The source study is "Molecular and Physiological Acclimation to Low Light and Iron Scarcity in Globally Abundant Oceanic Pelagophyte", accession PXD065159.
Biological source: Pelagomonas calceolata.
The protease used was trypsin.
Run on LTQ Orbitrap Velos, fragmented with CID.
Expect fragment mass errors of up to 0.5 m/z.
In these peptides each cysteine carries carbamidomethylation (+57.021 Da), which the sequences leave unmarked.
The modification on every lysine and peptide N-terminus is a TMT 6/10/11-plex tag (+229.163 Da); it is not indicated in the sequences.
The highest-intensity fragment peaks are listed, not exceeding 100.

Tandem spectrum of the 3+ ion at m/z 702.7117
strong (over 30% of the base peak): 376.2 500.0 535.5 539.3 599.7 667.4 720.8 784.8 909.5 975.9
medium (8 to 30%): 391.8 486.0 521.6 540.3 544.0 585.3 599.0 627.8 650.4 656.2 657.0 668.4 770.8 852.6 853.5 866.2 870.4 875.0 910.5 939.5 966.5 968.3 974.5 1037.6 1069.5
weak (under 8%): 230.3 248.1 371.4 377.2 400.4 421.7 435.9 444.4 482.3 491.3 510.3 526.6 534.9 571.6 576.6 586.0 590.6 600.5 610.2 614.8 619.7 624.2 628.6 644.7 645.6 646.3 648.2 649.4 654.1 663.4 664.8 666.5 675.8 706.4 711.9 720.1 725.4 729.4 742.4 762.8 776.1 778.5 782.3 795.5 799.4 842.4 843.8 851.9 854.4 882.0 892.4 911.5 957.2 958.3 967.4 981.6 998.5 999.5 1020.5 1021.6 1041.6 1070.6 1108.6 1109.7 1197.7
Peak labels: y1 +K at 376.2 | y2 +Y at 539.3 | y3 +Q at 667.4 | y4 +Q at 795.5 | y5 +G at 852.6 | y6 +G at 909.5 | y7 +Q at 1037.6 | y8 +A at 1108.6 | y15^2 at 882.0 | b5 at 742.4 | b6 +G at 799.4 | b7 +A at 870.4 | b8 +Q at 998.5 | b8^2 at 500.0 | b9 +A at 1069.5 | b9^2 at 535.5 | b10 +Q at 1197.7 | b10^2 at 599.7 | b11^2 +G at 627.8 | b12^2 +G at 656.2 | b13^2 +Q at 720.8 | b14^2 +Q at 784.8 | b15^2 +Y at 866.2 | y3-H2O at 649.4 | y3-NH3 at 650.4 | y6-NH3 at 892.4 | y7-NH3 at 1020.5 | b2-H2O at 482.3 | b5-NH3 at 725.4 | b6-NH3 at 782.3 | y1 M+1 at 377.2 | y3 M+1 at 668.4 | y6 M+1 at 910.5 | b8 M+1 at 999.5 | y7-NH3 M+1 at 1021.6 | b9 M+1 at 1070.6 | y8 M+1 at 1109.7
Proposed peptide: NRGGQGAQAQGGQQYK (99%)
Modifications: only the fixed ones; Calculated mass: 2105.1132 Da; Explained intensity: 52%; Bond coverage: 12 of 15; Neutral mass: 2105.113 Da